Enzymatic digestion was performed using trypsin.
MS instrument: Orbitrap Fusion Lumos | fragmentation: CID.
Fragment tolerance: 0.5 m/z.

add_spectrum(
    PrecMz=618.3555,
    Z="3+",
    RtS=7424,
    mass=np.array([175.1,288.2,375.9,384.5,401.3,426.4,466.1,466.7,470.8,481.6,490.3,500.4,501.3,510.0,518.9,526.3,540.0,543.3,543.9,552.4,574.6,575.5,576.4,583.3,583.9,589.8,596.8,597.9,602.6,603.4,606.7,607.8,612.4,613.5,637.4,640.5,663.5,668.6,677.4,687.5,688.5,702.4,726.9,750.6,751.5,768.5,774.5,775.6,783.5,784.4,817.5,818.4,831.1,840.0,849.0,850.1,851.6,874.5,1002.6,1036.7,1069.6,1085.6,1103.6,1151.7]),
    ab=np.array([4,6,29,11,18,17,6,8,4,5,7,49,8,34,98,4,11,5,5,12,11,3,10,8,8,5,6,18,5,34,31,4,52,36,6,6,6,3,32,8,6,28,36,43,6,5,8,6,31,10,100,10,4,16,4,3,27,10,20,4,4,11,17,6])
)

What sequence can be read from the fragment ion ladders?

Precursor m/z = 618.3555, charge = 3+, neutral mass = 1852.045 Da.

Beginning at water plus a proton (19.018), read the y ions from the C-terminus:
y1 175.1: +156.1 = R
y2 288.2: +113.1 = L/I
y3 401.3: +113.1 = L/I
y4 500.4: +99.1 = V
y5 613.5: +113.1 = L/I
y6 750.6: +137.1 = H
y7 851.6: +101.0 = T
y9 1036.7: +185.1 = a gap that could be A + N, or G + Q
y10 1151.7: +115.0 = D
How far from the last y ion to MH+? 701.4 = a gap that could be D + K(+229.16), after taking off the terminal +229.16

The b series goes from the N-terminus, and its starting value is a proton (1.007):
b ion 603.4: +602.4 = a gap, not read here
b ion 702.4: +99.0 = V
b ion 817.5: +115.1 = D
b ion 874.5: +57.0 = G
b ion 1002.6: +128.1 = Q
b ion 1103.6: +101.0 = T

These steps get as far as [gap 602.4]VDGQTHLVLLR, leaving the gaps open. I and L are not distinguished.

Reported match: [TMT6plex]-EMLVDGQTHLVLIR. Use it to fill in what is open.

- [TMT6plex]-EML: calculated 602.330, observed 602.4
Whole peptide: calculated 1852.044 Da, measured 1852.045.

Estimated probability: 0.99
Peaks accounted for:
mz,ion
175.1,y1+
288.2,y2+
401.3,y3+
500.4,y4+
613.5,y5+
750.6,y6+
375.9,y6++
851.6,y7+
426.4,y7++
1036.7,y9+
518.9,y9++
1151.7,y10+
576.4,y10++
603.4,b3+
702.4,b4+
817.5,b5+
874.5,b6+
1002.6,b7+
1103.6,b8+
552.4,b8++
677.4,b10++
726.9,b11++
783.5,b12++
840.0,b13++
510.0,y9-H2O++
1085.6,b8-H2O+
668.6,b10-H2O++
774.5,b12-H2O++
831.1,b13-H2O++
612.4,prec-H2O+++
501.3,y4+ iso1
751.5,y6+ iso1
818.4,b5+ iso1